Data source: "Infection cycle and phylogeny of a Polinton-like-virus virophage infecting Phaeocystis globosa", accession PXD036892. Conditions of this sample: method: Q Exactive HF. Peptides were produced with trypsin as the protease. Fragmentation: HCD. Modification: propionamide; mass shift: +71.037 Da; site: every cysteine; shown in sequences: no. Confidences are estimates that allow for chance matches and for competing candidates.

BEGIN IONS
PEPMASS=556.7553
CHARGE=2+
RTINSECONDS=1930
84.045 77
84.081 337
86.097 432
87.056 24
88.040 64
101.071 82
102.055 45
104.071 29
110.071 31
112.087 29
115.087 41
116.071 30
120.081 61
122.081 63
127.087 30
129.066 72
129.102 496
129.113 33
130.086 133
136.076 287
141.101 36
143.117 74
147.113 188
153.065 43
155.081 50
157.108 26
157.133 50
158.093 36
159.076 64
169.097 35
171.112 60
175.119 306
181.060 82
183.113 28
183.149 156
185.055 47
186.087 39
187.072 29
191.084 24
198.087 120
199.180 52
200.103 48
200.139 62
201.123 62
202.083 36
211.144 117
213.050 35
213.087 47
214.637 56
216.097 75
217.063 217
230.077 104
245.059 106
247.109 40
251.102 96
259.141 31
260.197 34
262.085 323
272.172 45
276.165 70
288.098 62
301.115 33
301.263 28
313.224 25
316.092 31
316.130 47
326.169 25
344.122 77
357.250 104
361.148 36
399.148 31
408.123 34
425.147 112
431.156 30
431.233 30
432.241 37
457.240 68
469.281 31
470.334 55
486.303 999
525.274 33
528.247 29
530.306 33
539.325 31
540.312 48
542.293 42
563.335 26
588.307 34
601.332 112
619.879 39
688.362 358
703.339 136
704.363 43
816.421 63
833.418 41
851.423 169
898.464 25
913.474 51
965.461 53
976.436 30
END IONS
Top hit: M[Oxidation]NYSDPITR (99%)
Formula: C46H73N13O17S; Calculated monoisotopic mass: 1111.4968 Da; Mass error: -0.7 ppm; Bonds covered: 7 of 8; Neutral mass: 1111.496 Da; Order taken from the database: P6-I7
Labelled peaks:
mz,ion
86.10,imm L/I
87.06,imm N
88.04,imm D
112.09,imm R-NH3
129.11,imm R
136.08,imm Y
157.11,y1-H2O
158.09,y1-NH3
175.12,y1
198.09,b2-CH4SO
245.06,b2-NH3
259.14,y2-NH3
262.09,b2
276.17,y2
326.17,internal DPI
361.15,b3-CH4SO
408.12,b3-NH3
425.15,b3
469.28,y4-NH3
486.30,y4
601.33,y5
688.36,y6
833.42,y7-H2O
851.42,y7
965.46,y8